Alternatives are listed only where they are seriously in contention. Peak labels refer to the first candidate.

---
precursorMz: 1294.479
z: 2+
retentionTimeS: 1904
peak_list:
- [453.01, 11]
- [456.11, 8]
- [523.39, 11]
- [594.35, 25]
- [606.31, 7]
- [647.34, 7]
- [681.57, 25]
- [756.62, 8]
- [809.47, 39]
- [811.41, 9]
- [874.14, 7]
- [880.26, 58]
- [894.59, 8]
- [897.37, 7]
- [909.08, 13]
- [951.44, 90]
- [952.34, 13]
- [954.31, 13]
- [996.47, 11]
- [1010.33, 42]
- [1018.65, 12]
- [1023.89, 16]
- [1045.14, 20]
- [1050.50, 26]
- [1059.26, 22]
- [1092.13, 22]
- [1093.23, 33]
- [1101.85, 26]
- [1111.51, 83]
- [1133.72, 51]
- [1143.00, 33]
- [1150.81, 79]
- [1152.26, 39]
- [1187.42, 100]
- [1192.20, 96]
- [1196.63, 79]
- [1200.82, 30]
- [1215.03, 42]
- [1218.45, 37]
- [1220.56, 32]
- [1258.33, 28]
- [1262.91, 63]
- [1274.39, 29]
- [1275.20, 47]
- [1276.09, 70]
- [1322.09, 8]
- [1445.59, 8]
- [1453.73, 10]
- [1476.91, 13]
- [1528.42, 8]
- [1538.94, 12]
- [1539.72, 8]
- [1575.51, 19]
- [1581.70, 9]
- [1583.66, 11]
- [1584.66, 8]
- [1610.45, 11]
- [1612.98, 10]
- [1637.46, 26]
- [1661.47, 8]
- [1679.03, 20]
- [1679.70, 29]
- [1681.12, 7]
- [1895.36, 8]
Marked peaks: 909.08 y8; 1275.20 y11 +S[+79.9663]AQ; 1637.46 y14 +C[+57.0215]SD; 594.35 b4; 809.47 b6 +SQ; 880.26 b7 +A; 951.44 b8 +A; 1111.51 b9 +C[+57.0215]; 1679.70 b14; 453.01 y4-H2O; 811.41 y8-H3PO4; 1010.33 y10-H3PO4; 1258.33 y11-NH3; 1610.45 y15-H3PO4; 1453.73 b13-H3PO4; 1581.70 b14-H3PO4; 1661.47 b14-H2O; 952.34 b8+i
Possible identities:
1) [+229.1629]-GGSYSQAAC[+57.0215]SDS[+79.9663]AQGS[+79.9663]DVS[+79.9663]LTA (0.60)
2) [+229.1629]-GGSYSQAAC[+57.0215]S[+79.9663]DSAQGS[+79.9663]DVS[+79.9663]LTA (0.20)
3) [+229.1629]-GGSYSQAAC[+57.0215]S[+79.9663]DS[+79.9663]AQGSDVS[+79.9663]LTA (0.05)
The peaks do not settle the modification site.

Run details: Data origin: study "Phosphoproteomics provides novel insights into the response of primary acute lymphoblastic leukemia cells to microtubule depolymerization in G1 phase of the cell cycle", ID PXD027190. Species sampled: Homo sapiens. Sample details: strain: ALL-5 primary acute lymphoblastic leukemia cells; material: cells (G1 phase, elutriated); health: acute lymphoblastic leukemia; medium: Iscove's Modified Dulbecco's Medium with supplements; extract: phosphopeptide enriched (TiO2 and Fe-NTA). enzyme=trypsin. Acquired on Orbitrap Fusion Lumos. MS2 resolution: low (0.5 m/z tolerance).